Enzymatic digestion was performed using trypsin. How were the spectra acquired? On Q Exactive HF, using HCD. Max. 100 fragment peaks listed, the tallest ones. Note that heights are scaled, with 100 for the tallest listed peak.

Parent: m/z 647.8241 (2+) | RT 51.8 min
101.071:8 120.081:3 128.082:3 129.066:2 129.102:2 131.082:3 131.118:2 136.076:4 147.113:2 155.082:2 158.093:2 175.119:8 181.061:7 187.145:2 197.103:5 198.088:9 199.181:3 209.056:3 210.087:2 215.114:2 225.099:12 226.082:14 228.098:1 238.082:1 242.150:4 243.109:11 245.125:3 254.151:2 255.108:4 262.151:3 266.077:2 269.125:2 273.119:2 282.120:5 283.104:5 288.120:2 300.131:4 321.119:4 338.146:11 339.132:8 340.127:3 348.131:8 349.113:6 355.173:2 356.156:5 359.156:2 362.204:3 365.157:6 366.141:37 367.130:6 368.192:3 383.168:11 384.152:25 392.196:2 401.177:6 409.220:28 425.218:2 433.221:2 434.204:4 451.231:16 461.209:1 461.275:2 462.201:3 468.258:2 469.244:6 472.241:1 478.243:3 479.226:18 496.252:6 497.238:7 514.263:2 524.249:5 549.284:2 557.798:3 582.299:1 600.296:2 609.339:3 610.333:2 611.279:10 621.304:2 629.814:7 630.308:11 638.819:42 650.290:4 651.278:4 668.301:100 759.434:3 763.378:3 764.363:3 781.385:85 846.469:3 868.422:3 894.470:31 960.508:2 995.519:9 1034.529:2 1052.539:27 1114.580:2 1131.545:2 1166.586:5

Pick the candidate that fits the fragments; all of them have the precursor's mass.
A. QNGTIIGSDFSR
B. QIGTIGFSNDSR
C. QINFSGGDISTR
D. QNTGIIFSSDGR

Answer: A (QNGTIIGSDFSR). For the b and y ions, the match counts are 15 for A, 4 for B, 3 for C and 10 for D.

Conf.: 99%
Assigned peaks: 175.119 is y1, 262.151 is y2, 409.220 is y3, 524.249 is y4, 611.279 is y5, 668.301 is y6, 781.385 is y7, 894.470 is y8, 995.519 is y9, 1052.539 is y10, 1166.586 is y11, 243.109 is b2, 300.131 is b3, 401.177 is b4, 514.263 is b5, 158.093 is y1-NH3, 245.125 is y2-NH3, 392.196 is y3-NH3, 650.290 is y6-H2O, 651.278 is y6-NH3, 763.378 is y7-H2O, 764.363 is y7-NH3, 1034.529 is y10-H2O, 225.099 is b2-H2O, 226.082 is b2-NH3, 282.120 is b3-H2O, 283.104 is b3-NH3, 383.168 is b4-H2O, 384.152 is b4-NH3, 496.252 is b5-H2O, 497.238 is b5-NH3, 609.339 is b6-H2O, 868.422 is b9-H2O, 101.071 is a1, 215.114 is a2, 638.819 is precursor-H2O^2, 255.108 is internal NGT-H2O, 273.119 is internal NGT, 120.081 is immonium F